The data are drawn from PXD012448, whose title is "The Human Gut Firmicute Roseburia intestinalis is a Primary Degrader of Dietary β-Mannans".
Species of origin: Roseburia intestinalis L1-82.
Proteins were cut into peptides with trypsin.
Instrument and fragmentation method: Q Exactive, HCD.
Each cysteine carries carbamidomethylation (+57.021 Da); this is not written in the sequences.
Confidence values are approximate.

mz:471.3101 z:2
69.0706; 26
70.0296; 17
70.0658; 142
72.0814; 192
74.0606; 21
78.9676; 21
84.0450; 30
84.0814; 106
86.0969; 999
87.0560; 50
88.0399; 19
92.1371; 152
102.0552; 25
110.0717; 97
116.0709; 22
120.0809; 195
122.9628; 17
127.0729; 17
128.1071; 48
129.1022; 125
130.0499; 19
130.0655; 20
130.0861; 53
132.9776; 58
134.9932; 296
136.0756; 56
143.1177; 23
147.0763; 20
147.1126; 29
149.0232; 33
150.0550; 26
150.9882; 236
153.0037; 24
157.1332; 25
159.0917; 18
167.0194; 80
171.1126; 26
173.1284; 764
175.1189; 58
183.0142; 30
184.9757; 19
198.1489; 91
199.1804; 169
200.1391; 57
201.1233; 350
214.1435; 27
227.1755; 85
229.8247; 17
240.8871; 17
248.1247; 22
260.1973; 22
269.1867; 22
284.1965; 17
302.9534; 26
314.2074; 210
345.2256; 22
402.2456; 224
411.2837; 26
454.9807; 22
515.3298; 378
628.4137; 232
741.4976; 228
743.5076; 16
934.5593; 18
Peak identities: y(1) +R at 175.1189; y(3) +LG at 345.2256; y(4) +G at 402.2456; y(5) +I at 515.3298; y(6) +I at 628.4137; y(7) +L at 741.4976; b(2) +SI at 201.1233; b(3) +L at 314.2074; a(2) at 173.1284; internal-IG-CO at 143.1177; internal-IG at 171.1126; internal-IL-CO at 199.1804; internal-IL at 227.1755; internal-IIG at 284.1965; immonium L/I at 86.0969
Match: SILIIGLGR
Est. probability: 0.99
Close rivals: n/a
PTMs: none; Matched intensity: 58%; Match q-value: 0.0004; Source protein: Ktr system potassium uptake protein A (ktrA, C7G7C0); Position in protein: 3-11; Precursor neutral mass: 940.606 Da; Order not fixed by the main ion series: S1-I2, L7-G8